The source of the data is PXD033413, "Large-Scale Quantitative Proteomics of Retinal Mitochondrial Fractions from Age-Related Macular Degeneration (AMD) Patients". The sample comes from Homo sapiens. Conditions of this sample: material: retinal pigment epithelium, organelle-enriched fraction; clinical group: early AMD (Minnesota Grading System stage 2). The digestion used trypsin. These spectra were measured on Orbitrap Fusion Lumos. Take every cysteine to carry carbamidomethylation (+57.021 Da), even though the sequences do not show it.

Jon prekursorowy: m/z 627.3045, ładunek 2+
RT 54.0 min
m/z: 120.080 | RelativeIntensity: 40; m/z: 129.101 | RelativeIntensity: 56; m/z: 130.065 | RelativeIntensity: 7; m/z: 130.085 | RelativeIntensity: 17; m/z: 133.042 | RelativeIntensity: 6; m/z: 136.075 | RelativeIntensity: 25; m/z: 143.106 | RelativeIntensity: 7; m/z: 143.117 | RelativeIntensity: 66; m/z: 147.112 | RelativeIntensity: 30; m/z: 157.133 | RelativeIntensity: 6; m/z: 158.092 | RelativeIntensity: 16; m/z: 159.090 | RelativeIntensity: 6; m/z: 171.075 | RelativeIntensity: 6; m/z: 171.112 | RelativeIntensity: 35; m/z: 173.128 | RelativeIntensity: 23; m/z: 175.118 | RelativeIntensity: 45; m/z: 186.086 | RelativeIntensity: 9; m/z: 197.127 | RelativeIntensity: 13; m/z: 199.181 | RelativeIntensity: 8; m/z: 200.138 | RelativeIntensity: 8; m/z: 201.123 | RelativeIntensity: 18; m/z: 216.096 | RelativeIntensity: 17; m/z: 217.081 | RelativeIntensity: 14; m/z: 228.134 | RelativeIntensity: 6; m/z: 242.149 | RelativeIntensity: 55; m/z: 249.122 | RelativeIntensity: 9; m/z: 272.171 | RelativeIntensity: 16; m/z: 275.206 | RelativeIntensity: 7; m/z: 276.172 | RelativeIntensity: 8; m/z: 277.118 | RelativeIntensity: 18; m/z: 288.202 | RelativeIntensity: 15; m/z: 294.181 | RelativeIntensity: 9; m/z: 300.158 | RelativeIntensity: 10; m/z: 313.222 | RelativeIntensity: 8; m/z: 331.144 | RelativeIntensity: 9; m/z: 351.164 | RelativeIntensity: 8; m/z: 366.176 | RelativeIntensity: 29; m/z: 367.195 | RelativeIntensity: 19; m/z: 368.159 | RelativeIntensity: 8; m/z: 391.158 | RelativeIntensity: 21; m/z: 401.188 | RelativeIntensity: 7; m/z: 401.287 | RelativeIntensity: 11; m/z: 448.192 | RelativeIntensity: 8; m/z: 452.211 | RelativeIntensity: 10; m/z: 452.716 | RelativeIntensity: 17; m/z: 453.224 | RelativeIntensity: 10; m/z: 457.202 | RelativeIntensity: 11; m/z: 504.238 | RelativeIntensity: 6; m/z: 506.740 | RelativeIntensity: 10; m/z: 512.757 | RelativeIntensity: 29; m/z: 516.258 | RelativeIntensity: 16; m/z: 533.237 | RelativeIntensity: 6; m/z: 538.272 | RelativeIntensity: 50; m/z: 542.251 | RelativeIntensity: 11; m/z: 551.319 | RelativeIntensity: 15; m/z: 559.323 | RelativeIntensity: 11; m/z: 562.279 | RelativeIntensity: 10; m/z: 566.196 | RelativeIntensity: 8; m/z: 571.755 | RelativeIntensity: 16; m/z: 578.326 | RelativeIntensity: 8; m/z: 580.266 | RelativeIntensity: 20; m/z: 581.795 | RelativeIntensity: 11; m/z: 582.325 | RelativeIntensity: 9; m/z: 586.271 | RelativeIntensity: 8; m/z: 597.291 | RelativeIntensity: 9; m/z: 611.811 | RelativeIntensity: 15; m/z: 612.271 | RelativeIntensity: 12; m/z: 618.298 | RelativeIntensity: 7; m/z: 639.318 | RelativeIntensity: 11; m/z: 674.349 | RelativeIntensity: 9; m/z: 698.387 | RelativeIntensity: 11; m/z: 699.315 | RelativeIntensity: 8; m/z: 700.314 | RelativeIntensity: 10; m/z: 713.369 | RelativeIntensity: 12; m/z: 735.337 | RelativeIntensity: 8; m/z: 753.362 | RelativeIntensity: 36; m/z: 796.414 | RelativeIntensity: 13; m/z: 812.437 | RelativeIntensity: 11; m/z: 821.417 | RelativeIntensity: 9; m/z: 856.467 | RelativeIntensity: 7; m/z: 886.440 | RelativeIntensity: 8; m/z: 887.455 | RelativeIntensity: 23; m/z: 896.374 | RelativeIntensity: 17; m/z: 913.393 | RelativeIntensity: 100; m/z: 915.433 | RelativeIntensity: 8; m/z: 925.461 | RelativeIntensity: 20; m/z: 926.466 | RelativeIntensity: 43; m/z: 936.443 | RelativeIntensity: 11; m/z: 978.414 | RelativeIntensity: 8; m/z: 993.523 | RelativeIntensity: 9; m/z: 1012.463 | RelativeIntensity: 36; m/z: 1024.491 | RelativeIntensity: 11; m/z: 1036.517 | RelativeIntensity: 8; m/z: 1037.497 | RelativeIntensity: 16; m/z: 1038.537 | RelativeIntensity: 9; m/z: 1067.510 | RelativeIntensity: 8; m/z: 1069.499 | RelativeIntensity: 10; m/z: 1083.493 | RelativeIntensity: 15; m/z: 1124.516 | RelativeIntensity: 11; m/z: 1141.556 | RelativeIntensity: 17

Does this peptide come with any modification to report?
Negative.

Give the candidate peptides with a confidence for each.
1. GLAVCNTPHER: secure

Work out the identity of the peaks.
imm(C(cam)) = 133.042 | a(2) = 143.117 | y(1)-NH3 = 158.092 | b(2) = 171.112 | y(1) = 175.118 | b(3) = 242.149 | internal AVC = 331.144 | y(7)-H2O^2 = 448.192 | y(7)^2 = 457.202 | y(8)^2 = 506.740 | y(4) = 538.272 | y(9)^2 = 542.251 | p-H2O^2 = 618.298 | y(5) = 639.318 | b(7)-NH3 = 699.315 | y(6) = 753.362 | y(7)-NH3 = 896.374 | y(7) = 913.393 | y(8) = 1012.463 | y(9) = 1083.493

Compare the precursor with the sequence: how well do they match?
A theoretical m/z of 627.3064 puts the error at -3.0 ppm.

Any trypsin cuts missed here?
No missed cleavages.

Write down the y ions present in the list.
y1, y4, y5, y6, y7, y8 and y9.

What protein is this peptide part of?
NADH dehydrogenase [ubiquinone] 1 alpha subcomplex subunit 5 (NDUFA5, Q16718), residues 13 to 23.